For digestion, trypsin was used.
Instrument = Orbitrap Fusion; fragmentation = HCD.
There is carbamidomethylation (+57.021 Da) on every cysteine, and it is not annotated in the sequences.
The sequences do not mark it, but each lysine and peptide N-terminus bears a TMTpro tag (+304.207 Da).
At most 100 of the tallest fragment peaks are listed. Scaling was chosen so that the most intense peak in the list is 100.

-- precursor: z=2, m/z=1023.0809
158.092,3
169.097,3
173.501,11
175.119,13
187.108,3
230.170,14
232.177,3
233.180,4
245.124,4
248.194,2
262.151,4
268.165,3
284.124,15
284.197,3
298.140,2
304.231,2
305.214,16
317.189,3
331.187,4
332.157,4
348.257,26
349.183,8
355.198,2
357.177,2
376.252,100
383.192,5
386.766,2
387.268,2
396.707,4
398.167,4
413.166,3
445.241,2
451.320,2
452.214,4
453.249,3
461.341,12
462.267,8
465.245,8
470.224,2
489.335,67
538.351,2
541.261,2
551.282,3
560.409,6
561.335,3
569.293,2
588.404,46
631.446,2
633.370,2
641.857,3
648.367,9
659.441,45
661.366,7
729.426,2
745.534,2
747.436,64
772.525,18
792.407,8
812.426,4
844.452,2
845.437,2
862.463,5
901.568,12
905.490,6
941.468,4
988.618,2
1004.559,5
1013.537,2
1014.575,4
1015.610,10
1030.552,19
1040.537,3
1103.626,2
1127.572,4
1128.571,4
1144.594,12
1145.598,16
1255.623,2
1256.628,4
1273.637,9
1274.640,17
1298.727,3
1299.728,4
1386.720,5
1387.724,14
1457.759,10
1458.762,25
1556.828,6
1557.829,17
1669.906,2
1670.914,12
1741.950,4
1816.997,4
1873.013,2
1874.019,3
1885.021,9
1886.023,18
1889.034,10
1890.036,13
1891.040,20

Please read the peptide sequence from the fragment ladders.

Precursor m/z = 1023.0809, charge = 2+, neutral mass = 2044.147 Da.

Starting from water plus a proton (19.018), the y series reads from the C-terminus:
y1 175.119: +156.101 = R
y2 262.151: +87.032 = S
y3 349.183: +87.032 = S
y4 462.267: +113.084 = L/I
y5 561.335: +99.068 = V
y6 648.367: +87.032 = S
y7 747.436: +99.069 = V
y8 862.463: +115.027 = D
y10 1030.552: +168.089 = tentatively A + P, order unknown
y11 1144.594: +114.042 = N
y12 1273.637: +129.043 = E
y13 1386.720: +113.083 = L/I
y14 1457.759: +71.039 = A
y15 1556.828: +99.069 = V
y16 1669.906: +113.078 = L/I
The last y ion falls 375.25 short of MH+, which corresponds to A with the terminal +304.21

Here is the b series, read from the N-terminus and starting from a proton (1.007):
b1 376.252: +375.245 = A with the terminal +304.21
b2 489.335: +113.083 = L/I
b3 588.404: +99.069 = V
b4 659.441: +71.037 = A
b5 772.525: +113.084 = L/I
b6 901.568: +129.043 = E
b7 1015.610: +114.042 = N
b? 1298.727: +283.117 = tentatively P + W, order unknown

Combined: ALVALEN<gap 168.089>DVSVLSSR. These steps give only the mass of each gap. L is written for L/I.

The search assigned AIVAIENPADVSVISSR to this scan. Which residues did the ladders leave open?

PA weighs 168.090, for the gap of 168.089.
The peptide's calculated mass is 2044.149 Da.

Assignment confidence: confident, 99%
Ions assigned: 158.092 [y1-NH3], 169.097 [internal PA], 175.119 [y1], 187.108 [internal VS], 245.124 [y2-NH3], 262.151 [y2], 284.124 [internal PAD], 284.197 [internal IVA], 305.214 [intact tag], 332.157 [y3-NH3], 348.257 [a1], 349.183 [y3], 357.177 [internal IEN], 376.252 [b1], 383.192 [internal PADV], 398.167 [internal NPAD], 445.241 [y4-NH3], 461.341 [a2], 462.267 [y4], 470.224 [internal PADVS], 489.335 [b2], 560.409 [a3], 561.335 [y5], 569.293 [internal PADVSV], 588.404 [b3], 631.446 [a4], 648.367 [y6], 659.441 [b4], 729.426 [y7-H2O], 747.436 [y7], 772.525 [b5], 844.452 [y8-H2O], 845.437 [y8-NH3], 862.463 [y8], 901.568 [b6], 1014.575 [p-NH3^2], 1015.610 [b7], 1030.552 [y10], 1127.572 [y11-NH3], 1128.571 [y11-NH3 13C], 1144.594 [y11], 1145.598 [y11 13C], 1255.623 [y12-H2O], 1273.637 [y12], 1298.727 [b10], 1299.728 [b10 13C], 1386.720 [y13], 1457.759 [y14], 1556.828 [y15], 1669.906 [y16]
Likely co-fragmented peptide: CPVMLVVGDNAPAEDGVVECNSK [z=3] - 451.320 [y1], 538.351 [y2], 661.366 [b3], 792.407 [b4], 812.426 [y4], 905.490 [b5], 941.468 [y5], 1004.559 [b6], 1040.537 [y6], 1103.626 [b7]